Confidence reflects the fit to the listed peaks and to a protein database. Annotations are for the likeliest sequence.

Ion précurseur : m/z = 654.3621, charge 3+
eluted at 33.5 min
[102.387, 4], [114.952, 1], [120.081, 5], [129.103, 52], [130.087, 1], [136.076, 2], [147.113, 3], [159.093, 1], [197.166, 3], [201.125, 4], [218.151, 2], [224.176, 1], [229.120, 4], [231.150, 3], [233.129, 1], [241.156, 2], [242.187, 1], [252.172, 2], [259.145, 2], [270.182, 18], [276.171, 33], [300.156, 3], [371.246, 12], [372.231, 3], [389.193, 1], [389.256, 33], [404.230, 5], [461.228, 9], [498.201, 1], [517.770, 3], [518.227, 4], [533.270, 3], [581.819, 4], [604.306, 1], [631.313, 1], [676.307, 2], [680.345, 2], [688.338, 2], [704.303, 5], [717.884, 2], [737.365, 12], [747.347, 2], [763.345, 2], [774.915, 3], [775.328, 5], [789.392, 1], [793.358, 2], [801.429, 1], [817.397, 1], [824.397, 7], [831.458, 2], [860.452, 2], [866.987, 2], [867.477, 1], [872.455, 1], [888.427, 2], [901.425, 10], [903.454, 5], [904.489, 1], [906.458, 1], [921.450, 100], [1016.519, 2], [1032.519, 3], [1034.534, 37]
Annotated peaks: y6 688.338 | y7 +L 801.429 | y8 +A 872.455 | y15(2+) 774.915 | y16(2+) +L 831.458 | y17(2+) +A 866.987 | b2 +DL 229.120 | b3 +A 300.156 | a2 201.125
Peptide call: DLALGLAAHNIALAQEQGR
Estimated probability: 75%
Also possible: anything else (25%)
Observed mass: 1960.064 Da

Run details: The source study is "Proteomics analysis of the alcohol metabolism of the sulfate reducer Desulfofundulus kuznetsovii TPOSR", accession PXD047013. The biological material was derived from Desulfofundulus sp. TPOSR. Sample details: strain: TPOSR (DSM 110707); genome: GCF_011393055.1; material: cells; treatment: lactate (20 mM) as electron donor; time: mid-exponential phase. Enzyme used for proteolysis: trypsin. Instrument: Orbitrap Exploris 480; fragmentation: HCD.